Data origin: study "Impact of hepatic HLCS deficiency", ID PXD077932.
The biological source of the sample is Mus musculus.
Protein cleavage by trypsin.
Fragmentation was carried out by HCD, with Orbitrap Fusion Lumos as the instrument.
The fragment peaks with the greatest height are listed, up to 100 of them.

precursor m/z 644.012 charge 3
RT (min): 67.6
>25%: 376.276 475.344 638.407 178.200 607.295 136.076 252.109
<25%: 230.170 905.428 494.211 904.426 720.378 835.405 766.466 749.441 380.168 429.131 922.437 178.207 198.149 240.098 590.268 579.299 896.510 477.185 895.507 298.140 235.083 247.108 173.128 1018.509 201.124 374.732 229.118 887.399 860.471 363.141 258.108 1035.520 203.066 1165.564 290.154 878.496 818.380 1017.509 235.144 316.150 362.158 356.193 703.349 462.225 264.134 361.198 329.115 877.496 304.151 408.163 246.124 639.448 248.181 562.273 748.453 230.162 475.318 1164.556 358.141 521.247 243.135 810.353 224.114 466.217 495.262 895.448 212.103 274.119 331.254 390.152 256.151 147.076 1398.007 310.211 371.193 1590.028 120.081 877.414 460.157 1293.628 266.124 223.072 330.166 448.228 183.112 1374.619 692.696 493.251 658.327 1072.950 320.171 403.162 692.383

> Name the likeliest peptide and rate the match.
NHQNLLDSLEQYVK(tmt)
Estimated probability: 0.99

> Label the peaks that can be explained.
376.276 (y1); 475.344 (y2); 638.407 (y3); 766.466 (y4); 895.507 (y5); 252.109 (b2); 380.168 (b3); 494.211 (b4); 607.295 (b5); 304.151 (b5²⁺); 720.378 (b6); 835.405 (b7); 922.437 (b8); 1035.520 (b9); 1164.556 (b10); 748.453 (y4-H2O); 749.441 (y4-NH3); 877.496 (y5-H2O); 235.083 (b2-NH3); 362.158 (b3-H2O); 363.141 (b3-NH3); 477.185 (b4-NH3); 590.268 (b5-NH3); 703.349 (b6-NH3); 818.380 (b7-NH3); 904.426 (b8-H2O); 1017.509 (b9-H2O); 224.114 (a2); 466.217 (a4); 579.299 (a5); 692.383 (a6); 173.128 (internal-SL-CO); 183.112 (internal-SL-H2O); 201.124 (internal-SL); 203.066 (internal-DS); 229.118 (internal-LD); 240.098 (internal-EQ-H2O); 243.135 (internal-LE); 258.108 (internal-EQ); 266.124 (internal-HQ); 298.140 (internal-LDS-H2O); 316.150 (internal-LDS); 330.166 (internal-SLE); 356.193 (internal-QNL); 371.193 (internal-LEQ); 493.251 (internal-HQNL); 136.076 (Y immonium); 230.170 (cleaved tag); 896.510 (y5 isotope); 1018.509 (b9-H2O isotope)

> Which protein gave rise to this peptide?
Ubiquitin carboxyl-terminal hydrolase 9X (Usp9x, P70398), residues 1746 to 1759; number of other genes with the same peptide: 1.

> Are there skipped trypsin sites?
No, none.

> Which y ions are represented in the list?
y1, y2, y3, y4 and y5.